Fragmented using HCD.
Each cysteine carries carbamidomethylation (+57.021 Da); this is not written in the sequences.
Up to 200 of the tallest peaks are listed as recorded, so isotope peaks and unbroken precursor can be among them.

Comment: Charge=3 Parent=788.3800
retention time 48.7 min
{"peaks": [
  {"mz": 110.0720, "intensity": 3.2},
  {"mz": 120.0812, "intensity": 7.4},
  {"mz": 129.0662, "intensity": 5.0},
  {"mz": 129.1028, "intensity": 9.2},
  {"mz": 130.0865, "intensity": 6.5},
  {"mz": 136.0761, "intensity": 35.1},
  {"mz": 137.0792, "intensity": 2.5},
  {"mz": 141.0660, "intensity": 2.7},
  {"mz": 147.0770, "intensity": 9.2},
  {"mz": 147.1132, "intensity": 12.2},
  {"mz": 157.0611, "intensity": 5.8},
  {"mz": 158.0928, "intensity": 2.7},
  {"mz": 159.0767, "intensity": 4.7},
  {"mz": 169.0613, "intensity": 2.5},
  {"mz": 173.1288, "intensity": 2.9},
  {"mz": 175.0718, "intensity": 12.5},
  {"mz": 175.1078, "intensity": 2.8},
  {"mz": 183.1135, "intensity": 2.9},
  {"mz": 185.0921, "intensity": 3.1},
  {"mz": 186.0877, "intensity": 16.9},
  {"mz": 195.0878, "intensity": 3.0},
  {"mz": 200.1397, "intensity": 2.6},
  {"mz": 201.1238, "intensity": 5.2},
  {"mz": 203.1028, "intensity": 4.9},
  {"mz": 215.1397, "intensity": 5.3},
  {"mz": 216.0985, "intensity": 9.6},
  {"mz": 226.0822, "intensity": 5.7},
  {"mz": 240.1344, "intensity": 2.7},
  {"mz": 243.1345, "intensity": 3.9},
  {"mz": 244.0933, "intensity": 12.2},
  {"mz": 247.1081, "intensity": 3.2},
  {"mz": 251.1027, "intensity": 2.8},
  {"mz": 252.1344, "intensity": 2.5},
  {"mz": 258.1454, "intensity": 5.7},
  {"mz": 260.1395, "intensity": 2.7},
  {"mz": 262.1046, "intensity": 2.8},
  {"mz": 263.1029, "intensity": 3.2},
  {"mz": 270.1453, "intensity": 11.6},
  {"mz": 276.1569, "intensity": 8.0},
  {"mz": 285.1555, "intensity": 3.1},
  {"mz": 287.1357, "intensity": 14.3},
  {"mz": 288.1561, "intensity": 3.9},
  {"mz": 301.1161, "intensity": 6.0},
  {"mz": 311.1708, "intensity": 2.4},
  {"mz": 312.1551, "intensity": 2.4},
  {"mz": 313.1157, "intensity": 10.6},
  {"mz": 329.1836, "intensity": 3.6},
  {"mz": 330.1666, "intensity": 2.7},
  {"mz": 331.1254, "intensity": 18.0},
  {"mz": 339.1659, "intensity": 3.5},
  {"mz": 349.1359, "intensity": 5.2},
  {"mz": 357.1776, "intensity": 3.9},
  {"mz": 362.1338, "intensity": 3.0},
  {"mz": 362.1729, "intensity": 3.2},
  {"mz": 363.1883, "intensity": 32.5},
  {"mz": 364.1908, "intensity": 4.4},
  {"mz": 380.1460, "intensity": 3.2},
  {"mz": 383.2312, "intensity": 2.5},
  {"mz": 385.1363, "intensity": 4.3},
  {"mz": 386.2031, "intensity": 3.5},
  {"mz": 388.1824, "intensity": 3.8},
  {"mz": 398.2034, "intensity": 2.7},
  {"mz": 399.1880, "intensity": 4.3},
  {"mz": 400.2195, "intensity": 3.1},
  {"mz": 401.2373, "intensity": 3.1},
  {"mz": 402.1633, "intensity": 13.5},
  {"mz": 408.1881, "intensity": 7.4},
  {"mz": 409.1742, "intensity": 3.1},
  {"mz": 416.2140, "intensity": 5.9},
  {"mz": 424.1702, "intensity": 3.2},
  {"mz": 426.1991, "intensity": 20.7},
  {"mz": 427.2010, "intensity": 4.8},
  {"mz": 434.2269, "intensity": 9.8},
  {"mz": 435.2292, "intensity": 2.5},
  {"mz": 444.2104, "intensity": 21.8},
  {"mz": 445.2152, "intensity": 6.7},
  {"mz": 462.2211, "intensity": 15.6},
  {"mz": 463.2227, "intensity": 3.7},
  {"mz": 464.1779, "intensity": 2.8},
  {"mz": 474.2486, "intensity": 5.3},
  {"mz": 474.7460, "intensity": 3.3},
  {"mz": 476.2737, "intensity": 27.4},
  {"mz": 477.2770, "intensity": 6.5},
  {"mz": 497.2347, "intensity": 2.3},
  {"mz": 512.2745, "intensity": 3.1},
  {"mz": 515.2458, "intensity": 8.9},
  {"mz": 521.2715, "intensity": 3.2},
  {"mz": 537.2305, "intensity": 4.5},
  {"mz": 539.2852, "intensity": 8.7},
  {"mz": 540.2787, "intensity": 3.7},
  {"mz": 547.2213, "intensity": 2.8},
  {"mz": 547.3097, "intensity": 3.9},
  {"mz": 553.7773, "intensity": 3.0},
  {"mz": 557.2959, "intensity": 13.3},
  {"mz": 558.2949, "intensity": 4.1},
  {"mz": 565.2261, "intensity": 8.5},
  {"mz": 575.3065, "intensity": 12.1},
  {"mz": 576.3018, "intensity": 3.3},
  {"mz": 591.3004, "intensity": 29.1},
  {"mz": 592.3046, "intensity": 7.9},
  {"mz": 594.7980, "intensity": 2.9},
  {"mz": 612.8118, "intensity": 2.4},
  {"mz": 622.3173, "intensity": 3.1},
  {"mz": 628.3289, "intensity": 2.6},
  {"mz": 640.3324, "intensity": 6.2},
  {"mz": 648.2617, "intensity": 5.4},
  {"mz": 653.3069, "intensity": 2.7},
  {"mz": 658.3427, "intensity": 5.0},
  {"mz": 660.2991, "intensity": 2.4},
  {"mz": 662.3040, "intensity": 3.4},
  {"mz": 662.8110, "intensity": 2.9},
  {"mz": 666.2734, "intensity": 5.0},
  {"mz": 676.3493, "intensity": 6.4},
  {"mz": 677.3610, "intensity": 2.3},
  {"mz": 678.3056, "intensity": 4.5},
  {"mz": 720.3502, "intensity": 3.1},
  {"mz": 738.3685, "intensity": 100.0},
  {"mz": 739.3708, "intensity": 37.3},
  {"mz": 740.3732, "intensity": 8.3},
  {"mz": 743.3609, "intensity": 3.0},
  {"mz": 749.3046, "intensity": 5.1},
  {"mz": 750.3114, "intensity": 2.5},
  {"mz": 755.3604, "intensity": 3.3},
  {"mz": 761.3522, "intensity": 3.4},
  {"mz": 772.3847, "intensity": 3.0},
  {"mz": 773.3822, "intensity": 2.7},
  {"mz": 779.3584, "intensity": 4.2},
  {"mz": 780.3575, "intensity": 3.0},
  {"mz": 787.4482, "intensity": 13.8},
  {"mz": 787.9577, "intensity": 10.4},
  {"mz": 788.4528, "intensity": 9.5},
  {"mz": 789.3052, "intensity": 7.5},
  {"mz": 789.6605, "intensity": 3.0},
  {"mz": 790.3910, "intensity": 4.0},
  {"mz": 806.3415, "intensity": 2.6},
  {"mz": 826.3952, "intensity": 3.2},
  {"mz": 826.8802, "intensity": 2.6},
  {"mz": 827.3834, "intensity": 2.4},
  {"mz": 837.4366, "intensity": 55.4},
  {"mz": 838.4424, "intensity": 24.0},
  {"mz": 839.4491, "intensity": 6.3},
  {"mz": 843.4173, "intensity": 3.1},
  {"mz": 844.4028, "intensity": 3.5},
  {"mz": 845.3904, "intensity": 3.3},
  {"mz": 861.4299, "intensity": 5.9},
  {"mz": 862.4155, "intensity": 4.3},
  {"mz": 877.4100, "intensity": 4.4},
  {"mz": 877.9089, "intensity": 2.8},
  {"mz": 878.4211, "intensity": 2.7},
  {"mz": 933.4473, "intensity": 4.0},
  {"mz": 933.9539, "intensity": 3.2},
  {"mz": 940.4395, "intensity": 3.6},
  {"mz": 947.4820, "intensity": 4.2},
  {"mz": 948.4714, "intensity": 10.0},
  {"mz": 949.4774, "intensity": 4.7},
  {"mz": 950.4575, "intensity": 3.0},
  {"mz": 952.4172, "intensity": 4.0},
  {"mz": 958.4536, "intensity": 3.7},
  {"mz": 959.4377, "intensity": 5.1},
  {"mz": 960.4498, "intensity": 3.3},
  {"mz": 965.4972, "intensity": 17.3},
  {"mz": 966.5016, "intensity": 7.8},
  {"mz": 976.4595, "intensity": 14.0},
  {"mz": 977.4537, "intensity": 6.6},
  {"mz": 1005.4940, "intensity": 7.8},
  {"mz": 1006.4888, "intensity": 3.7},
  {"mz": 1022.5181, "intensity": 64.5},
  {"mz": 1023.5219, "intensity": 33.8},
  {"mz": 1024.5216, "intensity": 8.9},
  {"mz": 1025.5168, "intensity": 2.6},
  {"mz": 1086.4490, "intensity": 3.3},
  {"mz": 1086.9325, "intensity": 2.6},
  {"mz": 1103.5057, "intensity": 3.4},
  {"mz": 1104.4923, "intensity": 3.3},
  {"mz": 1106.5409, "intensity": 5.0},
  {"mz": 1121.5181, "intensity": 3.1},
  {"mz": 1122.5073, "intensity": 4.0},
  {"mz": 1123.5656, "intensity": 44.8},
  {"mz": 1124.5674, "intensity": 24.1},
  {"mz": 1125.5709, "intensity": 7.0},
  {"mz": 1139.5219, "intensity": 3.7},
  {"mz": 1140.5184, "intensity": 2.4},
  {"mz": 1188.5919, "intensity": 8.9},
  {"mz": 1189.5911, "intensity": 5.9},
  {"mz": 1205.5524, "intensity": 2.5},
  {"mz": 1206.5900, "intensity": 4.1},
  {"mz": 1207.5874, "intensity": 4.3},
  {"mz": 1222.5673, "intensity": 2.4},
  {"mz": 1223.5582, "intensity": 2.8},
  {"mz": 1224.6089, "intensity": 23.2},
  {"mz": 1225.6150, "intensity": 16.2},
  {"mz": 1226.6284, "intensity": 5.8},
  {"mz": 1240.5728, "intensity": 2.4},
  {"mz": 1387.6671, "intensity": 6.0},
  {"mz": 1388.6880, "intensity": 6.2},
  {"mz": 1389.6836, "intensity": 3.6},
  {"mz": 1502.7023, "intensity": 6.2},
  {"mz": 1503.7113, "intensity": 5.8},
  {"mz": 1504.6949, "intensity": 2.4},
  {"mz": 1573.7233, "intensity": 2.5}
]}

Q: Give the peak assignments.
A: {"120.0812": "immonium F", "129.1028": "y1-H2O", "130.0865": "y1-NH3", "136.0761": "immonium Y", "137.0792": "immonium Y iso1", "141.0660": "TG-H2O internal", "147.0770": "a2", "147.1132": "y1", "157.0611": "b2-H2O", "158.0928": "NA-CO internal", "159.0767": "TG internal", "173.1288": "SL-CO internal", "175.0718": "b2", "175.1078": "TT-CO internal", "183.1135": "SL-H2O internal", "185.0921": "TT-H2O internal", "186.0877": "NA internal", "201.1238": "SL internal", "203.1028": "TT internal", "215.1397": "LT internal", "216.0985": "TN internal", "244.0933": "b3-H2O", "258.1454": "y2-H2O", "262.1046": "b3", "263.1029": "FD internal", "270.1453": "SSL-H2O internal", "276.1569": "y2", "285.1555": "GQV internal", "287.1357": "TNA internal", "288.1561": "SSL internal", "301.1161": "NAD internal", "311.1708": "LTN-H2O internal", "312.1551": "LSE-H2O internal", "329.1836": "LTN internal", "330.1666": "LSE internal", "331.1254": "b4-H2O", "349.1359": "b4", "362.1338": "DYT-H2O internal", "362.1729": "VFD internal", "363.1883": "y3", "364.1908": "y3 iso1", "380.1460": "DYT internal", "386.2031": "TGQV internal", "388.1824": "TTGQ internal", "400.2195": "LTNA internal", "401.2373": "SSLL internal", "402.1633": "TNAD internal", "434.2269": "a5", "435.2292": "a5 iso1", "444.2104": "b5-H2O", "445.2152": "b5-H2O iso1", "462.2211": "b5", "463.2227": "FDLS internal", "464.1779": "NADY internal", "474.2486": "y8-H2O++", "474.7460": "y8-H2O++ iso1", "476.2737": "y4", "477.2770": "y4 iso1", "547.3097": "a6", "553.7773": "y10-NH3++", "557.2959": "b6-H2O", "558.2949": "b6-H2O iso1", "575.3065": "b6", "591.3004": "y5", "592.3046": "y5 iso1", "612.8118": "y11++", "658.3427": "b7-H2O", "676.3493": "b7", "738.3685": "y6", "739.3708": "y6 iso1", "740.3732": "y6 iso2", "772.3847": "b8-H2O", "773.3822": "b8-H2O iso1", "790.3910": "b8", "837.4366": "y7", "838.4424": "y7 iso1", "839.4491": "y7 iso2", "843.4173": "b9-H2O", "844.4028": "y15++", "861.4299": "b9", "947.4820": "y8-H2O", "948.4714": "y8-NH3", "949.4774": "y8-NH3 iso1", "958.4536": "b10-H2O", "959.4377": "b10-NH3", "965.4972": "y8", "966.5016": "y8 iso1", "976.4595": "b10", "1005.4940": "y9-NH3", "1006.4888": "y9-NH3 iso1", "1022.5181": "y9", "1023.5219": "y9 iso1", "1024.5216": "y9 iso2", "1025.5168": "y9 iso3", "1106.5409": "y10-NH3", "1121.5181": "b11-H2O", "1122.5073": "b11-NH3", "1123.5656": "y10", "1124.5674": "y10 iso1", "1125.5709": "y10 iso2", "1139.5219": "b11", "1140.5184": "b11 iso1", "1207.5874": "y11-NH3", "1222.5673": "b12-H2O", "1224.6089": "y11", "1225.6150": "y11 iso1", "1226.6284": "y11 iso2", "1240.5728": "b12", "1387.6671": "y12", "1502.7023": "y13", "1503.7113": "y13 iso1"}

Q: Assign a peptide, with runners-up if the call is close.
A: SSSSLLTNADYTTGQVFDLSEK (confidence 99%)

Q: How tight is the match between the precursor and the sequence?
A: The expected m/z is 788.3798, making the error +0.2 ppm.

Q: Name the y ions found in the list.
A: y1, y2, y3, y4, y5, y6, y7, y8, y9, y10, y11, y12, y13 and y15.

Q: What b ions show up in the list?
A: b2, b3, b4, b5, b6, b7, b8, b9, b10, b11 and b12.